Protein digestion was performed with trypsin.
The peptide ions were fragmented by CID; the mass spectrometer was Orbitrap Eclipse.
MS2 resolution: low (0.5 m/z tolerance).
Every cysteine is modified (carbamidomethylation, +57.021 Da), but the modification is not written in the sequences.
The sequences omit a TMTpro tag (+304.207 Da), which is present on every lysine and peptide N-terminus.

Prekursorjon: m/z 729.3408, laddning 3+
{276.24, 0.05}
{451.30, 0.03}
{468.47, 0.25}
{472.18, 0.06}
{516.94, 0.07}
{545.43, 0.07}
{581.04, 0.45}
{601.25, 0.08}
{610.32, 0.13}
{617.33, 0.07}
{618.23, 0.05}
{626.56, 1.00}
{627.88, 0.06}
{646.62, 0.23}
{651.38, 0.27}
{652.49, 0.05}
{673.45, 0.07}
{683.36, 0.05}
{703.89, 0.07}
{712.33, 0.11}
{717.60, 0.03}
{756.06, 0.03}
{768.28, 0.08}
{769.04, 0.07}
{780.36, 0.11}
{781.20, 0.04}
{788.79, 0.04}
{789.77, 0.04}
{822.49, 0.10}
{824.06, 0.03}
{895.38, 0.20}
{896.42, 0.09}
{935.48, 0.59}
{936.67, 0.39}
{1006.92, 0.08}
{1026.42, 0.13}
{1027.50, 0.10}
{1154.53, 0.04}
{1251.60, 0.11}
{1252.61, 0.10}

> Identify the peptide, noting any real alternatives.
SSMPDLPGAMDEPYDTR (confidence 0.99)

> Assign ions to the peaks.
276.24 is y2, 451.30 is a2, 468.47 is b6²⁺, 545.43 is b8²⁺, 581.04 is b9²⁺, 610.32 is b3, 617.33 is y11-H2O²⁺, 626.56 is y11²⁺, 646.62 is b10²⁺, 651.38 is y5, 652.49 is y5 isotope, 703.89 is b11²⁺, 768.28 is b12²⁺, 780.36 is y6, 781.20 is y6 isotope, 788.79 is y14²⁺, 822.49 is b5, 895.38 is y7, 896.42 is y7 isotope, 935.48 is b6, 936.67 is b6 isotope, 1006.92 is b16²⁺, 1026.42 is y8, 1027.50 is y8 isotope, 1154.53 is y10, 1251.60 is y11, 1252.61 is y11 isotope

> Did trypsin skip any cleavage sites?
Missed sites: 0.

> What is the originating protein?
Kynurenine--oxoglutarate transaminase 1 (Kyat1, Q8BTY1), residues 349 to 365.

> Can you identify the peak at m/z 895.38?
The m/z 895.38 peak is y7, meaning the last 7 residues (DEPYDTR), charge 1+.

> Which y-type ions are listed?
y2, y5, y6, y7, y8, y10, y11 and y14.